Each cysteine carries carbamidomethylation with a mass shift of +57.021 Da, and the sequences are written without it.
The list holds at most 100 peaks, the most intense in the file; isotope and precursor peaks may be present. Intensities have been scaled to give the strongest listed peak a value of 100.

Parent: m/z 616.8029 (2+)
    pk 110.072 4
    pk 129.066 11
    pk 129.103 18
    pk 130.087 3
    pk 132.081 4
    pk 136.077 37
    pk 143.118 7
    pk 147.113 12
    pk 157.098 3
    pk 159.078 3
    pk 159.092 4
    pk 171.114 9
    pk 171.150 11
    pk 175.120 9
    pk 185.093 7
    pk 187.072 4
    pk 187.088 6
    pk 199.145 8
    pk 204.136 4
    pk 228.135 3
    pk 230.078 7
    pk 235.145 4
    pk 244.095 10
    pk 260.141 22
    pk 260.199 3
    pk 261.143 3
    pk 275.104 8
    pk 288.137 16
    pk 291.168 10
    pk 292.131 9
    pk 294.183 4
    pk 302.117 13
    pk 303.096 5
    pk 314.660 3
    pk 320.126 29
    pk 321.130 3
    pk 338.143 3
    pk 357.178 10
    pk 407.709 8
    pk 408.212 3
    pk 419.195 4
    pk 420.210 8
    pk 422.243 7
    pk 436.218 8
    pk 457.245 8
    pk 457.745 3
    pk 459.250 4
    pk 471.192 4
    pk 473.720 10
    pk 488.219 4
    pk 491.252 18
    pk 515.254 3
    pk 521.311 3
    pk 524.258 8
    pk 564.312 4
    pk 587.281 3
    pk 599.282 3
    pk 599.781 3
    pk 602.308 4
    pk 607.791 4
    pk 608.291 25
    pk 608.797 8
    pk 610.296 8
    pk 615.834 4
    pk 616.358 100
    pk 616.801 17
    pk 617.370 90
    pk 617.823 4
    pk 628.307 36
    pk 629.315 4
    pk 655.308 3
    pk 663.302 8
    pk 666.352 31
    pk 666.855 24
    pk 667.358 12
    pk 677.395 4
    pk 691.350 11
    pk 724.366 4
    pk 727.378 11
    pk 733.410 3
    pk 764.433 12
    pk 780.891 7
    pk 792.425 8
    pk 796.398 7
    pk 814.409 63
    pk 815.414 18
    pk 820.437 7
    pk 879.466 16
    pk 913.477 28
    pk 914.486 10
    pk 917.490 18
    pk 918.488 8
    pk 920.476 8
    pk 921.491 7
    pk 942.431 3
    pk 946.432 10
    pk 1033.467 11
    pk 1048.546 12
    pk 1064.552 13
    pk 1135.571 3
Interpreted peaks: 147.113 -> y(1) | 204.136 -> y(2) | 291.168 -> y(3) | 420.210 -> y(4) | 491.252 -> y(5) | 628.307 -> y(6) | 314.660 -> y(6)++ | 727.378 -> y(7) | 814.409 -> y(8) | 407.709 -> y(8)++ | 913.477 -> y(9) | 457.245 -> y(9)++ | 320.126 -> b(2) | 419.195 -> b(3) | 942.431 -> b(8) | 129.103 -> y(1)-H2O | 130.087 -> y(1)-NH3 | 610.296 -> y(6)-H2O | 796.398 -> y(8)-H2O | 302.117 -> b(2)-H2O | 303.096 -> b(2)-NH3 | 488.219 -> b(4)-H2O | 587.281 -> b(5)-H2O | 129.066 -> a(1) | 292.131 -> a(2) | 607.791 -> parent-H2O++ | 608.291 -> parent-NH3++ | 616.801 -> parent++ | 110.072 -> imm H | 136.077 -> imm Y | 321.130 -> b(2) isotope | 408.212 -> y(8)++ isotope | 457.745 -> y(9)++ isotope | 608.797 -> parent-NH3++ isotope | 629.315 -> y(6) isotope | 815.414 -> y(8) isotope | 914.486 -> y(9) isotope
Sequence: (+42.01)-NYVSVHAESGK
P(correct): 99%
Modifications: acetylation on the N-terminus
Molecular formula: C53H81N15O19
Intensity explained: 41%
Species: Homo sapiens
Neutral mass: 1231.591 Da

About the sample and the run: This one is from Homo sapiens. Fragmentation: HCD.